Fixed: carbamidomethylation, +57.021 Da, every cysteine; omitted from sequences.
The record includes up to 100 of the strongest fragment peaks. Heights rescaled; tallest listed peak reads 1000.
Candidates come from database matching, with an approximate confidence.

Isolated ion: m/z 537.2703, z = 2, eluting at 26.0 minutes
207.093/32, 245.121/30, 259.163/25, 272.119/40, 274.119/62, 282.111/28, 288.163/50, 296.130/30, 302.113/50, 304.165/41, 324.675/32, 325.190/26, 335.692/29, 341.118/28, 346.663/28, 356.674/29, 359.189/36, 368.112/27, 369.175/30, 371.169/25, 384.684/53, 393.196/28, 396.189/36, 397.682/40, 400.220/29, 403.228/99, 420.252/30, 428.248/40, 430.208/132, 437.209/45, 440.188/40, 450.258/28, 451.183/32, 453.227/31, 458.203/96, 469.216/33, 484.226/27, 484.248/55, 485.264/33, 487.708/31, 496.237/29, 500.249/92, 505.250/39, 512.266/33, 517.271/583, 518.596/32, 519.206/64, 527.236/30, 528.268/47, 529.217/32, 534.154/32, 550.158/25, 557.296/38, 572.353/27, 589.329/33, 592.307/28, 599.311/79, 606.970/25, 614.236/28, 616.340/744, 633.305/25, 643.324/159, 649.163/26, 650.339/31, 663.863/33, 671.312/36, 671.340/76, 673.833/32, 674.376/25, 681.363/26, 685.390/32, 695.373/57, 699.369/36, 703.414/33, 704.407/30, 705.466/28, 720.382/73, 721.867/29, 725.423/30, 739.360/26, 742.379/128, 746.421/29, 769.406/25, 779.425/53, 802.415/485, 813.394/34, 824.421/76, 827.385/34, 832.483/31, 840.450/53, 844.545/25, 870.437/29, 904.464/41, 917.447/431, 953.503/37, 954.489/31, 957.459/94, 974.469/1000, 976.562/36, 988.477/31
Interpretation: VGDWVNVER, very strong
Modified residues: none; Formula: C47H72N14O15; Monoisotopic mass: 1072.5302 Da; Cleavages seen: 7 of 8; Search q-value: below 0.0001; Protein: Riboflavin synthase (ribC, P0AFU8); Protein positions: 78-86; Taxon: Escherichia coli; Neutral mass: 1072.526 Da; Residues the ladder does not order: E8-R9
Assignments: 272.119 b3; 274.119 internal-DW-CO; 302.113 internal-DW; 304.165 y2; 393.196 y6-NH3(2+); 403.228 y3; 430.208 a4; 440.188 b4-H2O; 458.203 b4; 500.249 y4-NH3; 517.271 y4; 528.268 precursor-H2O(2+); 599.311 y5-NH3; 616.340 y5; 671.312 b6; 802.415 y6; 917.447 y7; 974.469 y8

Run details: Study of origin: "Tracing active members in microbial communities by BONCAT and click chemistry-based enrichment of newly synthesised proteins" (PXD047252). The study's record names Saccharomyces cerevisiae and Escherichia coli str. K-12 substr. W3110. The sample: extract: newly synthesised protein eluate (amino acid-blocked streptavidin beads). For digestion, trypsin was used. Mass spectrometer used: Bruker Daltonics timsTOF series.